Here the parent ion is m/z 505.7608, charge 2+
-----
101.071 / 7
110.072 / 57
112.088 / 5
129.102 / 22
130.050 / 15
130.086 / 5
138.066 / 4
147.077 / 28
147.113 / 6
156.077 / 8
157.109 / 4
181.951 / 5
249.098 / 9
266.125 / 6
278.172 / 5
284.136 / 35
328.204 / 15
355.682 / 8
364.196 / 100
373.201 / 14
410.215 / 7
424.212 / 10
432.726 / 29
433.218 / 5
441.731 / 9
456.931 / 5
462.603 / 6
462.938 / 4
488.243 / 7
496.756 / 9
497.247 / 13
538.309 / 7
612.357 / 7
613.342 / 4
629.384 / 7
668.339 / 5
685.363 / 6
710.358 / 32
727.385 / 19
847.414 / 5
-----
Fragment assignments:
- 147.077: y1+
- 284.136: y2+
- 278.172: b4++
- 612.357: b5+
- 727.385: b6+
- 364.196: b6++
- 432.726: b7++
- 130.050: y1-NH3+
- 266.125: y2-H2O+
- 538.309: b4-NH3+
- 710.358: b6-NH3+
- 355.682: b6-NH3++
- 847.414: b7-NH3+
- 424.212: b7-NH3++
- 496.756: parent-H2O++
- 497.247: parent-NH3++
- 101.071: immonium Q
- 110.072: immonium H
- 112.088: immonium R-NH3
Ranked matches:
* RRIEGDHQ (99%)
Modified residues: none; Calculated monoisotopic mass: 1009.5053 Da; Explained intensity: 71%; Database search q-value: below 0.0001; Precursor neutral mass: 1009.507 Da; Order taken from the database: R1-E4

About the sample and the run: Species sampled: Mus musculus. The sample: fraction: SAX fraction pH 11. Protease: trypsin. Fragmentation = HCD.